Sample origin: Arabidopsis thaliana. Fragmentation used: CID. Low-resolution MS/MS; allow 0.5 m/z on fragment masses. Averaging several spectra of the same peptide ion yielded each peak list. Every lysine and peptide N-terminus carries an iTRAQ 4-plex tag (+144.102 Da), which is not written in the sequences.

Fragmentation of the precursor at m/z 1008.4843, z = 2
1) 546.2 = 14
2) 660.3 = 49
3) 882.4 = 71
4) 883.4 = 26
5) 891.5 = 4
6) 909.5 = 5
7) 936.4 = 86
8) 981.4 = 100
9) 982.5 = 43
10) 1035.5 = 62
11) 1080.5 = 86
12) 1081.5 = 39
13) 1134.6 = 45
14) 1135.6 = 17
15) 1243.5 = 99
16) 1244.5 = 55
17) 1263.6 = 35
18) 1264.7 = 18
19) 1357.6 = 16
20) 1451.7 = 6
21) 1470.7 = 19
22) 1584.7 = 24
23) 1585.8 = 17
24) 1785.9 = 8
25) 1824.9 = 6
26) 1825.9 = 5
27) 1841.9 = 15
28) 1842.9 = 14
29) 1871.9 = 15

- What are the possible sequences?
  #1 SAENNLYVVEGMQFDR [secure]

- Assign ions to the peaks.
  {"y7": 882.4, "y8": 981.4, "y9": 1080.5, "y10": 1243.5, "y12": 1470.7, "y13": 1584.7, "b4": 546.2, "b5": 660.3, "b7": 936.4, "b8": 1035.5, "b9": 1134.6, "b10": 1263.6, "b12": 1451.7, "b15": 1841.9, "b15-17": 1824.9, "y7 isotope": 883.4, "y8 isotope": 982.5, "y9 isotope": 1081.5, "b9 isotope": 1135.6, "y10 isotope": 1244.5, "b10 isotope": 1264.7, "y13 isotope": 1585.8, "b15-17 isotope": 1825.9, "b15 isotope": 1842.9}

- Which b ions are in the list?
  b4, b5, b7, b8, b9, b10, b12 and b15.

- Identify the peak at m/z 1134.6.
  At m/z 1134.6 the ion is b9, which denotes the first 9 residues (SAENNLYVV), charge 1+.

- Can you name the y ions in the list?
  y7, y8, y9, y10, y12 and y13.

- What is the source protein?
  Chaperonin 60 subunit beta 1, chloroplastic (CPN60B1, P21240), residues 236 to 251; the same sequence is also encoded elsewhere (other genes: 1).